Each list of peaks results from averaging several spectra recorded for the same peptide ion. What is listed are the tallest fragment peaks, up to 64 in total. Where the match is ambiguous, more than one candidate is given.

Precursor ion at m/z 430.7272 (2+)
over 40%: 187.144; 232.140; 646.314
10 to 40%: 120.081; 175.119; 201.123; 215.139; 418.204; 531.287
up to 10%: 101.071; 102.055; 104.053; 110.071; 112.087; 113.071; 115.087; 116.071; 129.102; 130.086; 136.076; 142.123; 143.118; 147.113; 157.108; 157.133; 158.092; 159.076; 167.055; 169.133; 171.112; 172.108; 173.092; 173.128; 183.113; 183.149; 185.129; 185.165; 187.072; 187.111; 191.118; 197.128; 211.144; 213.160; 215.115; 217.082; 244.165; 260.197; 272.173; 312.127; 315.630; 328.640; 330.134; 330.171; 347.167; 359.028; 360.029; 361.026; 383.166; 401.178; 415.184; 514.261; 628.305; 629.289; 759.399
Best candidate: TLDLADGR
Confidence: 99%
Elemental formula: C35H61N11O14
Calculated monoisotopic mass: 859.4399 Da
Intensity explained: 70%
Bond coverage: 7 of 7
Protein match: 4-hydroxy-tetrahydrodipicolinate synthase (dapA, P0A6L2)
Interpreted peaks: 112.087 imm. R-NH3 | 157.108 y1-H2O+ | 157.133 internal LA-CO | 158.092 y1-NH3+ | 159.076 internal AD-CO | 175.119 y1+ | 185.129 internal LA | 187.072 internal AD | 187.144 a2+ | 197.128 b2-H2O+ | 215.115 y2-NH3+ | 215.139 b2+ | 232.140 y2+ | 347.167 y3+ | 401.178 y4-NH3+ | 415.184 internal DLAD | 418.204 y4+ | 514.261 y5-NH3+ | 531.287 y5+ | 628.305 y6-H2O+ | 629.289 y6-NH3+ | 646.314 y6+ | 759.399 y7+

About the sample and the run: Taxon: Escherichia coli. Fragmentation: HCD.